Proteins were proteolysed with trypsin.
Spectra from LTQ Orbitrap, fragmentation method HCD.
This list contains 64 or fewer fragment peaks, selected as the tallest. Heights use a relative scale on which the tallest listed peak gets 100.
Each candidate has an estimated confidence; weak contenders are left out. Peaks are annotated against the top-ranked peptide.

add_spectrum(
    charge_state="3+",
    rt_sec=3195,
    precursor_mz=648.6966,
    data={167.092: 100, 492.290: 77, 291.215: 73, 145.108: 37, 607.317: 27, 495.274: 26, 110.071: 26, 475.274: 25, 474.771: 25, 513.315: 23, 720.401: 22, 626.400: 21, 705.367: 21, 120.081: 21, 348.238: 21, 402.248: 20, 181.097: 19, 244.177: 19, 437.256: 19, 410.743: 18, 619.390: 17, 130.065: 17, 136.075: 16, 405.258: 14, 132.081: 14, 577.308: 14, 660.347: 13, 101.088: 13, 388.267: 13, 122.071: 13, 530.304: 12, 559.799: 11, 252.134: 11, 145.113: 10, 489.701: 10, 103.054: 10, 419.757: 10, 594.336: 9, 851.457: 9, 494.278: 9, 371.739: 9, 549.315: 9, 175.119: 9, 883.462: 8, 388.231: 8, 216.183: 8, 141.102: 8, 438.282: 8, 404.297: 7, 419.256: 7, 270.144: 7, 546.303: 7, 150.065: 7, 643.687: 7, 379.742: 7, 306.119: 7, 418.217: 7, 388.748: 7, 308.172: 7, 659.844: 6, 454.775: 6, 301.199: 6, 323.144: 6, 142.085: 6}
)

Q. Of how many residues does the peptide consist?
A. Residues: 14.

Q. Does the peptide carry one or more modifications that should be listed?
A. Yes, this peptide has an iTRAQ 4-plex tag on the N-terminus, carbamidomethylation on H6 and an iTRAQ 4-plex tag on K14.

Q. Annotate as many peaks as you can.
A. 291.215 = y1 +K[iTRAQ4plex] | 405.258 = y2 +N | 492.290 = y3 +S | 607.317 = y4 +D | 720.401 = y5 +L | 883.462 = y6 +Y | 659.844 = y9²⁺ +H[Carbamidomethyl]QL | 244.177 = b1 +[iTRAQ4plex]-V | 513.315 = b4 +PTA | 626.400 = b5 +I | 410.743 = b6²⁺ +H[Carbamidomethyl] | 474.771 = b7²⁺ +Q | 388.231 = y2-NH3 | 216.183 = a1 | 252.134 = PTA-H2O internal | 270.144 = PTA internal | 549.315 = IH[Carbamidomethyl]QL internal | 577.308 = PTAIH[Carbamidomethyl] internal | 705.367 = PTAIH[Carbamidomethyl]Q internal | 110.071 = imm H | 136.075 = imm Y | 145.108 = whole tag | 475.274 = b7²⁺ M+1

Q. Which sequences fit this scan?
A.
  [iTRAQ4plex]-VPTAIH[Carbamidomethyl]QLYLDSNK[iTRAQ4plex] (90%)

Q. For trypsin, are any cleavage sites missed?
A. Missed sites: 0.